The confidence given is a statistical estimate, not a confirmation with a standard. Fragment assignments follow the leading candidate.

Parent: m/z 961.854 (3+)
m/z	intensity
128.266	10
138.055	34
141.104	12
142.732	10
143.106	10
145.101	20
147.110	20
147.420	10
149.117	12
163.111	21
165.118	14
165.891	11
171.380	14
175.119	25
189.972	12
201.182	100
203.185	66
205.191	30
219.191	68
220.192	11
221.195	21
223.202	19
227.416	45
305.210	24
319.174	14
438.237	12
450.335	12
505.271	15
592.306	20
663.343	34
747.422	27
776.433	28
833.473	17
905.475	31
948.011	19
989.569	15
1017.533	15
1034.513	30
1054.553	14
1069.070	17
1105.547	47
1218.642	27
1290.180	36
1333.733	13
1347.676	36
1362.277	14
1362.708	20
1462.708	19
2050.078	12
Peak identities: 175.12 is y1+; 319.17 is y3+; 505.27 is y5+; 592.31 is y6+; 663.34 is y7+; 747.42 is b4+; 776.43 is y8+; 833.47 is b9++; 905.48 is y9+; 948.01 is y15++; 989.57 is b6+; 1034.51 is y10+; 1054.55 is b13++; 1069.07 is y17++; 1105.55 is y11+; 1218.64 is y12+; 1347.68 is y13+; 1462.71 is y14+
Putative peptide: (itraq8)-KQADLEK(itraq8)DELAEELASSVSGR
P(correct): 55%
Other candidates: K(itraq8)QADLEK(itraq8)DELAEELASSVSGR, 45%
From protein: Myosin-11 (MYH11, A0A452E5B5)
Precursor neutral mass: 2882.540 Da

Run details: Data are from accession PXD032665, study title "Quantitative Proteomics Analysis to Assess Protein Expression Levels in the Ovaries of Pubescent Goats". This one is from Capra hircus. Experimental condition: strain: Anhui white goat; material: ovary; itraq mix: prepubertal and pubertal ovaries. Enzyme used for proteolysis: trypsin. Acquired on Q Exactive HF.